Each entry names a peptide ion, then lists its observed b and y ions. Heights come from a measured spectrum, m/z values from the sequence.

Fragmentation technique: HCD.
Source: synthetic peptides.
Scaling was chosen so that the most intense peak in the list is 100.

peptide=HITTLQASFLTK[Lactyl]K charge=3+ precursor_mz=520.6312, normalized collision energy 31
147.113	75	y1
251.150	74	b2
283.668	26	b5++
347.229	57	y2
347.698	54	b6++
352.198	21	b3
354.718	11	y5++
383.216	27	b7++
426.732	3	b8++
448.277	94	y3
453.246	66	b4
497.782	3	y8++
561.361	80	y4
566.330	100	b5
694.388	36	b6
708.429	63	y5
765.425	23	b7
795.461	48	y6
852.457	18	b8
866.498	59	y7
994.557	10	y8
999.526	3	b9

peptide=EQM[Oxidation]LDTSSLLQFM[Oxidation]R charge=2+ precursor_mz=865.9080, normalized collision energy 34
175.119	100	y1
258.108	52	b2
405.144	27	b3
469.223	26	y3
597.281	39	y4
710.365	28	y5
823.449	18	y6
910.482	32	y7
997.514	45	y8
1098.561	33	y9
1213.588	62	y10
1326.672	31	y11

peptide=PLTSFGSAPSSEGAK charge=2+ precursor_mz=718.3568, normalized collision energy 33
147.113	46	y1
211.144	70	b2
218.150	74	y2
275.171	18	y3
312.192	34	b3
399.224	14	b4
404.214	11	y4
491.246	10	y5
546.292	4	b5
675.331	100	y7
746.368	28	y8
833.400	21	y9
890.421	84	y10
1037.490	43	y11
1124.522	46	y12
1218.564	19	b13
1225.570	69	y13
1338.654	11	y14

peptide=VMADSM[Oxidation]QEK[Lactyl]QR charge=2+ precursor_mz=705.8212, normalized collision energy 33
175.119	100	y1
231.116	56	b2
303.178	33	y2
503.294	33	y3
760.395	43	y5
994.462	32	y7
1109.489	51	y8
1180.526	70	y9

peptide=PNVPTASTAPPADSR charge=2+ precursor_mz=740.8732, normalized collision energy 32
175.119	22	y1
212.103	100	b2
262.151	23	y2
311.171	47	b3
377.178	2	y3
408.224	2	b4
486.741	3	y10++
509.272	3	b5
545.268	1	y5
580.309	1	b6
585.791	1	y12++
635.325	7	y13++
642.321	27	y6
713.358	9	y7
814.405	8	y8
901.437	15	y9
972.474	10	y10
1073.522	8	y11
1170.575	70	y12
1269.643	1	y13
1383.686	1	y14

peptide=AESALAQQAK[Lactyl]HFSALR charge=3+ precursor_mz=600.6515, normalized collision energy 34
175.119	100	y1
201.087	57	b2
288.119	13	b3
288.203	10	y2
359.156	8	b4
359.240	10	y3
365.703	8	y6++
446.272	23	y4
465.761	6	y7++
501.280	12	y8++
565.309	8	y9++
593.341	38	y5
629.339	21	y10++
664.857	55	y11++
721.399	23	y12++
730.399	66	y6
756.918	10	y13++
800.434	33	y14++
930.516	31	y7
1001.553	59	y8
1129.611	34	y9
1257.670	17	y10
1328.707	12	y11

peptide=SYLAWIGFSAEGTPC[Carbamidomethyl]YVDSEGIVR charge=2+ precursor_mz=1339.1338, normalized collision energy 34
175.119	95	y1
251.103	61	b2
364.187	91	b3
435.224	84	b4
444.293	33	y4
660.367	80	y6
1294.610	51	y11
1295.618	100	y23++

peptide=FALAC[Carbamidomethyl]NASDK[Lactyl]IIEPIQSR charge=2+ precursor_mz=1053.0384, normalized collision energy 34
175.119	57	y1
219.113	28	b2
262.151	10	y2
332.197	21	b3
403.234	10	b4
600.346	100	y5
729.389	32	y6
842.473	33	y7
955.557	12	y8
1155.673	21	y9
1270.700	14	y10
1357.732	20	y11
1428.769	16	y12

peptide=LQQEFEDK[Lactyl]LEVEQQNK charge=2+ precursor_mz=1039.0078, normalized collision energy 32
147.113	10	y1
242.150	94	b2
261.156	33	y2
370.208	46	b3
389.214	45	y3
499.251	85	b4
517.273	49	y4
594.317	1	y9++
602.298	7	b9++
646.315	100	y5
646.320	100	b5
716.352	7	y11++
745.384	60	y6
775.362	12	b6
789.886	2	y12++
890.389	7	b7
918.437	9	y14++
965.955	2	b15++
987.511	62	y8
1090.505	18	b8
1187.627	16	y9
1203.589	10	b9
1302.654	71	y10
1332.632	4	b10
1431.696	17	y11
1431.700	17	b11
1578.765	32	y12
1707.807	13	y13

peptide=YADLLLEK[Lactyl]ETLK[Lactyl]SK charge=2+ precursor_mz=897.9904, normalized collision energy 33
147.113	13	y1
234.145	18	y2
235.108	20	b2
350.135	100	b3
434.261	43	y3
463.219	28	b4
547.345	17	y4
576.303	12	b5
648.393	20	y5
681.364	4	b11++
689.387	4	b6
777.435	20	y6
977.551	28	y7
1106.594	46	y8
1219.678	56	y9
1332.762	20	y10
1560.873	6	y12

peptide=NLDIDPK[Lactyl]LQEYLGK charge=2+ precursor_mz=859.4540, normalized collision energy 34
147.113	8	y1
204.134	13	y2
228.134	100	b2
317.218	8	y3
343.161	38	b3
480.282	9	y4
574.322	14	y9++
609.324	9	y5
737.383	11	y6
850.467	14	y7
1050.583	4	y8
1147.636	52	y9
1262.663	15	y10
1375.747	4	y11
1490.774	15	y12